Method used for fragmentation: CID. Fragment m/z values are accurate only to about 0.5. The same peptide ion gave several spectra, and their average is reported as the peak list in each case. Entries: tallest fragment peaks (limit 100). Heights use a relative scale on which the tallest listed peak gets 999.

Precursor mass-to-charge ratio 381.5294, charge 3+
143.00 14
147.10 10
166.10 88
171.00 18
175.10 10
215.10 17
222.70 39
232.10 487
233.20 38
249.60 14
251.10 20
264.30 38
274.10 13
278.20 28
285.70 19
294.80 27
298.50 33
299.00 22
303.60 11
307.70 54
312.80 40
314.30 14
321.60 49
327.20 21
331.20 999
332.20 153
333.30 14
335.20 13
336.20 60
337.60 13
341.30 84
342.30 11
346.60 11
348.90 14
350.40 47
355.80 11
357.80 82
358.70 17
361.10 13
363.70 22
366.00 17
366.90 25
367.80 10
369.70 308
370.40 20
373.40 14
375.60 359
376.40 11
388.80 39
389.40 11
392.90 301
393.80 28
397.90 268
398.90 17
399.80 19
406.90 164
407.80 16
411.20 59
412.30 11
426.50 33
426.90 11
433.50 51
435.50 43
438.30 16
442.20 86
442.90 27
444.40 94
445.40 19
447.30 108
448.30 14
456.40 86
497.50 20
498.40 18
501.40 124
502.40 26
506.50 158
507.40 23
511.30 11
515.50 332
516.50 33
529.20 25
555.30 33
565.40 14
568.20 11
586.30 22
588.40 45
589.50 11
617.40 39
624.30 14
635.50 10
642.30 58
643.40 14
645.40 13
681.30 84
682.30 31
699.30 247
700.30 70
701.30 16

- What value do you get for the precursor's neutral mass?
  Using (m/z − 1.00728) × 3, the mass is 1141.566 Da.

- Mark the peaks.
  232.10 y2 | 331.20 y3 | 166.10 y3^2 | 444.40 y4 | 501.40 y5 | 588.40 y6 | 294.80 y6^2 | 366.90 y8^2 | 515.50 y10^2 | 411.20 b3 | 555.30 b5 | 278.20 b5^2 | 642.30 b6 | 699.30 b7 | 406.90 b8^2 | 456.40 b9^2 | 357.80 y8-18^2 | 506.50 y10-18^2 | 681.30 b7-18 | 341.30 b7-18^2 | 397.90 b8-18^2 | 447.30 b9-18^2 | 375.60 precursor-18^3 | 412.30 b3 isotope | 445.40 y4 isotope | 502.40 y5 isotope | 589.50 y6 isotope | 643.40 b6 isotope | 682.30 b7-18 isotope | 700.30 b7 isotope

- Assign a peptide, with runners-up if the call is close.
  IC[+57.0215]HSGSGLVGR (confidence 0.99)

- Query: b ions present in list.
  b3, b5, b6, b7, b8 and b9.

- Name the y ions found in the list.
  y2, y3, y4, y5, y6, y8 and y10.

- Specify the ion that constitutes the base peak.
  The peak at m/z 331.20 belongs to y3, i.e. the last 3 residues (VGR), charge 1+.